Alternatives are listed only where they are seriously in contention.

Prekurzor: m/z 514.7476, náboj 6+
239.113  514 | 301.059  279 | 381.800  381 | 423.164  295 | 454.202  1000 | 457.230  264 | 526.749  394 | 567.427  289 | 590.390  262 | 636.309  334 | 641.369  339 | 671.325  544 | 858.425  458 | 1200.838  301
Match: THTNPLSFM(ox)PSAAGVGSAAAFGHSAEHMKR, probability 0.60 or other, probability 0.40
Measured neutral mass: 3082.442 Da
What each peak is: {"239.113": "b2", "454.202": "b4", "526.749": "y9^2", "671.325": "y12^2", "858.425": "y7"}

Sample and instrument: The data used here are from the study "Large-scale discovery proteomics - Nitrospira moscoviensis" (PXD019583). organism=Nitrospira moscoviensis. Sample conditions: run type: fraction series; strain: M-1; genome: NZ_CP011801.1; material: cells; medium: NOB mineral salts medium with nitrite; setting: membrane bioreactor, steady state; extract: soluble protein fraction, high pH reversed-phase fractionated; fraction: high pH fraction 7. Proteins were digested with trypsin. Measured on Q Exactive.